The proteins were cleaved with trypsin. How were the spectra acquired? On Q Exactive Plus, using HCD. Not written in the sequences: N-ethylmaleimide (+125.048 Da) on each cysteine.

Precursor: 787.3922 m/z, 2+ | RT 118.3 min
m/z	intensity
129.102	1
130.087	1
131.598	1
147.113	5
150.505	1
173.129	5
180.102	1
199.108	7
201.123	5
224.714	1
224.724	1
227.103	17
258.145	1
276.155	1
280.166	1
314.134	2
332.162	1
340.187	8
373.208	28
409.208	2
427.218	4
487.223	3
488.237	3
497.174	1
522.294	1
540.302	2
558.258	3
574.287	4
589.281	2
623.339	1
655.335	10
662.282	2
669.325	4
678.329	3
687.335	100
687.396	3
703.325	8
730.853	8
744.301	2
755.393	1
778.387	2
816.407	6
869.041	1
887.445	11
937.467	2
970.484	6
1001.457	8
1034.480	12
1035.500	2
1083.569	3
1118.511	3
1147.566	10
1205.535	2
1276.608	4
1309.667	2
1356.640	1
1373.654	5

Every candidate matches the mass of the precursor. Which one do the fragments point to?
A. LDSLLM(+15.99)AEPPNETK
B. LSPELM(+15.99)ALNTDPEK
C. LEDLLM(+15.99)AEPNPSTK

Choice B (LSPELM(+15.99)ALNTDPEK).

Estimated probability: 0.99
Peak assignments:
| m/z | ion |
|---|---|
| 147.11 | y1 |
| 276.16 | y2 |
| 373.21 | y3 |
| 488.24 | y4 |
| 589.28 | y5 |
| 703.33 | y6 |
| 816.41 | y7 |
| 887.45 | y8 |
| 1034.48 | y9 |
| 1147.57 | y10 |
| 574.29 | y10(2+) |
| 1276.61 | y11 |
| 1373.65 | y12 |
| 730.85 | y13(2+) |
| 201.12 | b2 |
| 427.22 | b4 |
| 540.30 | b5 |
| 687.34 | b6 |
| 129.10 | y1-H2O |
| 130.09 | y1-NH3 |
| 258.15 | y2-H2O |
| 970.48 | y9-CH4SO |
| 1083.57 | y10-CH4SO |
| 1309.67 | y12-CH4SO |
| 1356.64 | y12-NH3 |
| 678.33 | y12-H2O(2+) |
| 280.17 | b3-H2O |
| 409.21 | b4-H2O |
| 522.29 | b5-H2O |
| 623.34 | b6-CH4SO |
| 669.33 | b6-H2O |
| 173.13 | a2 |
| 755.39 | prec-CH4SO(2+) |
| 778.39 | prec-H2O(2+) |
| 199.11 | int(PE-CO) |
| 227.10 | int(PE) |
| 314.13 | int(SPE) |
| 332.16 | int(LM(+15.99)A) |
| 340.19 | int(PEL) |
| 487.22 | int(PELM(+15.99)) |
| 558.26 | int(PELM(+15.99)A) |